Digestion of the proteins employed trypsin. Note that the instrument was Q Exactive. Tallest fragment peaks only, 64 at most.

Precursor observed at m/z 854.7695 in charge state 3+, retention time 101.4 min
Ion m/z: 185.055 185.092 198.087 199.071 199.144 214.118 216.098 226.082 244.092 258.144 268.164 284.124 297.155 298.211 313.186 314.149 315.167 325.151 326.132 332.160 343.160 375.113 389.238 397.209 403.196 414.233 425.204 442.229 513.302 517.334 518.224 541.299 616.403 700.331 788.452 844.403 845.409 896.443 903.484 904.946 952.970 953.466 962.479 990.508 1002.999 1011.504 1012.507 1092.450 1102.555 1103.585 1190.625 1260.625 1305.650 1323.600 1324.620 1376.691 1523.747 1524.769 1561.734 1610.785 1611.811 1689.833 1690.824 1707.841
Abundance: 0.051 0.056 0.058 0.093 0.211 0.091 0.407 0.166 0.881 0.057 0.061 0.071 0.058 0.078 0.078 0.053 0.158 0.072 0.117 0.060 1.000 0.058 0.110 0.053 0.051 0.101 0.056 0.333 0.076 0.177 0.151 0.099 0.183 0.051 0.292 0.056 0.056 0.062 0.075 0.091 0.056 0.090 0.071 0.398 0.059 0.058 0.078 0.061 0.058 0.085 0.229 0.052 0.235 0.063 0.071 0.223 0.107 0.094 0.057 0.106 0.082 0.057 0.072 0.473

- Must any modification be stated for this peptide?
  No, there is none to report.

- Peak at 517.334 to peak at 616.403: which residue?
  The residue mass of valine (V) is 99.068, which matches the gap of 99.069.

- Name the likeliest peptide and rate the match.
  NEVVVVNTPSFADSISDGDVKLEK - 0.99

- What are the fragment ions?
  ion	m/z
y3	389.24
y4	517.33
y5	616.40
y7	788.45
y8	903.48
y9	990.51
y10	1103.59
y11	1190.63
y12	1305.65
y13	1376.69
y14	1523.75
y15	1610.79
y16	1707.84
y17++	904.95
y19++	1011.50
b2	244.09
b3	343.16
b4	442.23
b5	541.30
y2-H2O	258.14
y16-H2O	1689.83
y16-NH3	1690.82
y17-NH3++	896.44
y18-H2O++	952.97
y19-NH3++	1003.00
b2-H2O	226.08
b3-H2O	325.15
b3-NH3	326.13
b4-NH3	425.20
a2	216.10
a3	315.17
a4	414.23
a5	513.30
int PS	185.09
int VV	199.14
int VN	214.12
int VVV	298.21
int VVN	313.19
int PSF-H2O	314.15
int PSF	332.16
int SDGD	375.11
int PSFA	403.20
int PSFAD	518.22
y18-H2O++ 13C	953.47